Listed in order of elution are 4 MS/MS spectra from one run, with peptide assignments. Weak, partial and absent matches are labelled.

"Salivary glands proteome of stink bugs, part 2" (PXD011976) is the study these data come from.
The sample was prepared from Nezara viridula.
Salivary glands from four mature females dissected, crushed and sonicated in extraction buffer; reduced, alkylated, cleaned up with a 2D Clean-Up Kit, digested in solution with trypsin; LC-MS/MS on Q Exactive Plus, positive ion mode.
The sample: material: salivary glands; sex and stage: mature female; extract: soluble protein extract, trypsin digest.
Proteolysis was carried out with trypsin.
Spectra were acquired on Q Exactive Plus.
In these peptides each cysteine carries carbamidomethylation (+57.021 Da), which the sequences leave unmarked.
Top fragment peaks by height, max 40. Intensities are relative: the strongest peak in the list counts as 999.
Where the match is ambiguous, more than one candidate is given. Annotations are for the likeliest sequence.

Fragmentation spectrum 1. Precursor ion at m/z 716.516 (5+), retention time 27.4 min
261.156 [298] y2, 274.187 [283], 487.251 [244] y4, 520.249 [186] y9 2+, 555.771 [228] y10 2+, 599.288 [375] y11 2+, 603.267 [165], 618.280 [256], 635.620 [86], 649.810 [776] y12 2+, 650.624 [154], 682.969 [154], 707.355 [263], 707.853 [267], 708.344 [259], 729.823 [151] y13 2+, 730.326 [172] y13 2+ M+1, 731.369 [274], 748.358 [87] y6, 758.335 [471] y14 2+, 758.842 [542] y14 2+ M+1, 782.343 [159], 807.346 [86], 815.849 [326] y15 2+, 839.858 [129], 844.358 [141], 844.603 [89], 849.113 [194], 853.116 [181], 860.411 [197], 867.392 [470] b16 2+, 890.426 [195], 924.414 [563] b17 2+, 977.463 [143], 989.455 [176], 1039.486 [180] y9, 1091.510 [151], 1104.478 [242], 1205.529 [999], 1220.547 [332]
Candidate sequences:
#1 GLSQGNHGFHIHEFGDNTN(+0.98)GCTSAGPHFNPENK (90%)
Chemical formula: C152H216N48O52S
Bond coverage: 12 of 32

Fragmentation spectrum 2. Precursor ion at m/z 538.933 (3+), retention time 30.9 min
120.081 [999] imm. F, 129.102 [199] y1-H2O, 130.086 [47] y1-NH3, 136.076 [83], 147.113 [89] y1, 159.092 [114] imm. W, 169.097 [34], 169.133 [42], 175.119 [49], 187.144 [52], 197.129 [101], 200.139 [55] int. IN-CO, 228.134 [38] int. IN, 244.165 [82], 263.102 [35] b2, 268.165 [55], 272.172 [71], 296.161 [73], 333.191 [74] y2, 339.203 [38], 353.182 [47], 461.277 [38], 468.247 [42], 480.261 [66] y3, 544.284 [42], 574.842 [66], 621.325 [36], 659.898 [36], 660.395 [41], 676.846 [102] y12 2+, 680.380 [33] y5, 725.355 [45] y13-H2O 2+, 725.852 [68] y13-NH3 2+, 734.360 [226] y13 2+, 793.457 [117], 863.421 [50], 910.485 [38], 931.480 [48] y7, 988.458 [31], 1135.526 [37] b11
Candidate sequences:
#1 FN(+0.98)GGGHINHSIFWK (99%)
Chemical formula: C76H103N21O19
Bond coverage: 7 of 13

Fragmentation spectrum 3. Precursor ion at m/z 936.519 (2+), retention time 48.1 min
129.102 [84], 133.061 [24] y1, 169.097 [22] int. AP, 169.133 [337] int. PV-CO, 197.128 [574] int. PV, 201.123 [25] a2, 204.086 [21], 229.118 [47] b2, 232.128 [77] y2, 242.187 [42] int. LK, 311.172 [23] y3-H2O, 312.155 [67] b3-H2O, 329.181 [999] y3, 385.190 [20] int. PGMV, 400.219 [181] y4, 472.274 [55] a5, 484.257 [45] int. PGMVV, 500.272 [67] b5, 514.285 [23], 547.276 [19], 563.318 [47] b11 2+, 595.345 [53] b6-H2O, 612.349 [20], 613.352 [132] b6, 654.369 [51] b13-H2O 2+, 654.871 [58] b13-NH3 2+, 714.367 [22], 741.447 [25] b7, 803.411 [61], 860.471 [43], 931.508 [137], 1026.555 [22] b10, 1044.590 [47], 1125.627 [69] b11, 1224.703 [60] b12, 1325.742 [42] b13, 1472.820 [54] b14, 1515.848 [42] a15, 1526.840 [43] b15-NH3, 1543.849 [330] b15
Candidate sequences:
#1 VETGLLKPGMVVTFAPVN (99%)
Chemical formula: C86H142N20O24S
Bond coverage: 12 of 17

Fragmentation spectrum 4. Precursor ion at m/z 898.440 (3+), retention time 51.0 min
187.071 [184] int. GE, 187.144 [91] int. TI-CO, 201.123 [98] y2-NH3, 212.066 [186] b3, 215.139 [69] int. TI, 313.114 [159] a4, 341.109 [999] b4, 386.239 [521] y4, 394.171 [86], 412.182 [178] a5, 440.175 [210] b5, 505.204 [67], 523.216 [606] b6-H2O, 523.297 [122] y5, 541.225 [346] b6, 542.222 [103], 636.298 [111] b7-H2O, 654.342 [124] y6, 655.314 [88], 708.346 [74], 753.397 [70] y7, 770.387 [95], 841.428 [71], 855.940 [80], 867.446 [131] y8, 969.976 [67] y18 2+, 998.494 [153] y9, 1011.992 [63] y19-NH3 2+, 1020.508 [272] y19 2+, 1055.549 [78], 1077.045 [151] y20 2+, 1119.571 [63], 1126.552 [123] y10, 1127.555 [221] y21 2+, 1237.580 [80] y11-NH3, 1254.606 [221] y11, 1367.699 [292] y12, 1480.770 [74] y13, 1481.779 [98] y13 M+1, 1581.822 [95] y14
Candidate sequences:
#1 GN(-17.03)GEVTITNDGATILQQMNVMHPAAK (70%)
#2 something else (30%)